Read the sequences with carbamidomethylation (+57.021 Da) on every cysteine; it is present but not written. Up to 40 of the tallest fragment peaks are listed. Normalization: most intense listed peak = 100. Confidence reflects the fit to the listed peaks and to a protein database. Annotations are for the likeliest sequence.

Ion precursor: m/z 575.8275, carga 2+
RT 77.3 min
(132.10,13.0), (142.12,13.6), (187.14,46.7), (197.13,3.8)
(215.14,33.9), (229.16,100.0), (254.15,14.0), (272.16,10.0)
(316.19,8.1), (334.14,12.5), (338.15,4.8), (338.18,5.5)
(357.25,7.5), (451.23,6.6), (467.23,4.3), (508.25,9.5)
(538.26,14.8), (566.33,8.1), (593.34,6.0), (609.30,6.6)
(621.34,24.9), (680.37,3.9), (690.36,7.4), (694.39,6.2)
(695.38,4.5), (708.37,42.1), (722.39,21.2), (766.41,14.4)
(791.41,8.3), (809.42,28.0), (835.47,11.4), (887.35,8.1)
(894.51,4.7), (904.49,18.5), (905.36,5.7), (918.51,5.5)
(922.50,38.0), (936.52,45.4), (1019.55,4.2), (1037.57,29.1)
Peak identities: 132.10 [y(1) +L], 229.16 [y(2) +P], 316.19 [y(3) +S], 566.33 [y(5) +HL], 695.38 [y(6) +E], 766.41 [y(7) +A], 936.52 [y(9) +GL], 1037.57 [y(10) +T], 215.14 [b(2) +IT], 272.16 [b(3) +G], 722.39 [b(7)], 835.47 [b(8) +L], 922.50 [b(9) +S], 1019.55 [b(10) +P], 918.51 [y(9)-H2O], 197.13 [b(2)-H2O], 254.15 [b(3)-H2O], 904.49 [b(9)-H2O], 187.14 [a(2)], 694.39 [a(7)], 894.51 [a(9)], 338.15 [AEH internal], 338.18 [HLS internal], 451.23 [LAEH internal], 467.23 [EHLS internal]
Suggested sequence: ITGLAEHLSPL
Estimated probability: 99%
PTMs: none
Calculated mass: 1149.6394 Da
Error: +0.9 ppm
Share of listed intensity explained: 70%
Cleavages seen: 10 of 10
Protein's organism: Homo sapiens
Neutral mass: 1149.640 Da
Residues whose order the peaks leave open: none

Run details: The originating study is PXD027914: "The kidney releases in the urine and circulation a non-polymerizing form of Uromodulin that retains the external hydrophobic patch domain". The sample was sourced from Homo sapiens. Sample details: method: Orbitrap Fusion Lumos, chymotrypsin digest, EThcD. The proteins underwent chymotrypsin digestion. Fragmentation by HCD.